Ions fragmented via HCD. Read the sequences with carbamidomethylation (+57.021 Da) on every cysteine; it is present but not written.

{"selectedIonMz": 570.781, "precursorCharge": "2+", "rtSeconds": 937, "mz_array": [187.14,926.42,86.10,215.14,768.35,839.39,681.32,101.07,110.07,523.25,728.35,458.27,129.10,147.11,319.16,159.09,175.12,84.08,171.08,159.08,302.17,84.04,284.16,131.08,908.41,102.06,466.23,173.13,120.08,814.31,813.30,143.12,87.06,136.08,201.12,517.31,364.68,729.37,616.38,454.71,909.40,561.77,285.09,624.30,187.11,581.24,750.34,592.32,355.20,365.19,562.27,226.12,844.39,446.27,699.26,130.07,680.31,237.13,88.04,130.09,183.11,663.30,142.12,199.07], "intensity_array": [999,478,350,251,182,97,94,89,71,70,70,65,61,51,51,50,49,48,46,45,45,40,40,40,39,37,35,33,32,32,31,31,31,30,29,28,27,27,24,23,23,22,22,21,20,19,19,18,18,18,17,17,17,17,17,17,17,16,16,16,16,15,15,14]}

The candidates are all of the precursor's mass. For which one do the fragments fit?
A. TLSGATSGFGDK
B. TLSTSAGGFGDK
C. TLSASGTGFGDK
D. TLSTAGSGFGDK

Option C. Matched b and y ions: 8 for A, 8 for B, 11 for C and 8 for D.

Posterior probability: 99%
Peak annotations:
84.08,immonium K-NH3
86.10,immonium L/I
88.04,immonium D
120.08,immonium F
129.10,y1-H2O
130.09,y1-NH3
131.08,int SA-CO
147.11,y1
159.08,int SA
173.13,int LS-CO
183.11,int LS-H2O
187.14,a2
201.12,int LS
215.14,b2
284.16,b3-H2O
302.17,b3
319.16,y3
355.20,b4-H2O
454.71,y10-H2O++
466.23,y4
523.25,y5
561.77,p-H2O++
562.27,p-NH3++
624.30,y6
663.30,y7-H2O
681.32,y7
750.34,y8-H2O
768.35,y8
839.39,y9
908.41,y10-H2O
909.40,y10-NH3
926.42,y10